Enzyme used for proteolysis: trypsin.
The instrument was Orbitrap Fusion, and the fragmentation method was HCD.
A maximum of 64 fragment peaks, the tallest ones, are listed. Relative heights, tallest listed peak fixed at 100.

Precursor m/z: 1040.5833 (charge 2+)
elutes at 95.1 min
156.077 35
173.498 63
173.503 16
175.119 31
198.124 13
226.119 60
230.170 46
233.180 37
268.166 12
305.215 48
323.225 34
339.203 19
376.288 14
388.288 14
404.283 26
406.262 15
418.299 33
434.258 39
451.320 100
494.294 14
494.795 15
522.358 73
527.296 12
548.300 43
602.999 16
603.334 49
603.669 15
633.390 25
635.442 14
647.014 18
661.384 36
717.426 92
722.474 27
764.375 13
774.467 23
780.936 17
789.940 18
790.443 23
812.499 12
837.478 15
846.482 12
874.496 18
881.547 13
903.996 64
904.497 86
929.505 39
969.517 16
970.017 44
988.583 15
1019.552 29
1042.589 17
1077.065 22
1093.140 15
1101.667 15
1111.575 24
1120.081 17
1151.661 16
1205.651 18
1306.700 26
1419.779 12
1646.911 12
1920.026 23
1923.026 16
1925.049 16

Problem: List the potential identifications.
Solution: {"(+304.21)-ENLLTYLPDSLTQLR": "99%"}

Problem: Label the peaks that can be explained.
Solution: [(717.426, "y6"), (603.334, "y10++"), (305.215, "tag ion"), (548.300, "b2"), (434.258, "b1"), (929.505, "y8"), (661.384, "b3"), (175.119, "y1"), (1306.700, "y11"), (633.390, "a3"), (774.467, "b4"), (1205.651, "y10"), (1042.589, "y9"), (1151.661, "b7"), (406.262, "a1"), (1419.779, "y12"), (1646.911, "y14")]

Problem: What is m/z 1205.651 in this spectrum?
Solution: The ion at m/z 1205.651 is y10, corresponding to the last 10 residues (YLPDSLTQLR), charge 1+.

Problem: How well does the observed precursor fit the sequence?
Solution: Error -0.8 ppm vs. calculated m/z 1040.5841.

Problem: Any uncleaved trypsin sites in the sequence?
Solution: No missed sites.